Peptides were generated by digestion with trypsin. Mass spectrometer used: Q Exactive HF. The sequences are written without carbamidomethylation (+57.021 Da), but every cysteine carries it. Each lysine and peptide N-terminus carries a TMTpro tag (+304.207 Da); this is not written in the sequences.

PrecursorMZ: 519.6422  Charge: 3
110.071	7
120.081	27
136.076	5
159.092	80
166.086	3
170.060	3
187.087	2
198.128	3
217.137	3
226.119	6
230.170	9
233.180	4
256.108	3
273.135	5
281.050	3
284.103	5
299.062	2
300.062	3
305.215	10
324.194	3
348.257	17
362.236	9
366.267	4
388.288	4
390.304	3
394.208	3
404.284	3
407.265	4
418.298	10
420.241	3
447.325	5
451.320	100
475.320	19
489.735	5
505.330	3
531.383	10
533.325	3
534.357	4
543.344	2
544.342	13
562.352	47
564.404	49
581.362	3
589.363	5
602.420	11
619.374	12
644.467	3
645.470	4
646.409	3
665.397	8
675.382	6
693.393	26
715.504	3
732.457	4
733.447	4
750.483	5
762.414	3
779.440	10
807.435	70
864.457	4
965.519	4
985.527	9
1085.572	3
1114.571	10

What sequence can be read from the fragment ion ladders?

The 3+ precursor at m/z 519.6422 corresponds to a neutral mass of 1555.905 Da.

Reading the y ions from the C-terminus, with water plus a proton (19.018) as the start:
y1 451.320: +432.302 = K(+304.21)
y2 564.404: +113.084 = L/I
y3 750.483: +186.079 = W
Remainder from the last y ion to MH+: 806.43 = an unresolved gap

Stepping through the b ions from the N-terminus, beginning from a proton (1.007):
b1 362.236: +361.229 = G with the terminal +304.21
b2 475.320: +113.084 = L/I
b3 562.352: +87.032 = S
b4 693.393: +131.041 = M
b5 807.435: +114.042 = N
Delta (MH+ - H2O - last b): 731.47 = an unresolved gap

Matched peptide: GLSMNWLK. Calculated mass: 1555.904 Da. The masses do not tell L from I, so that choice is not read from the ladders.

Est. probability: 99%
Assigned peaks:
451.32 y1
159.09 imm(W)
807.44 b5
564.40 y2
562.35 b3
693.39 b4
475.32 b2
544.34 b3-H2O
779.44 a5
305.22 whole tag
362.24 b1
665.40 a4
675.38 b4-H2O
750.48 y3
447.33 a2
534.36 a3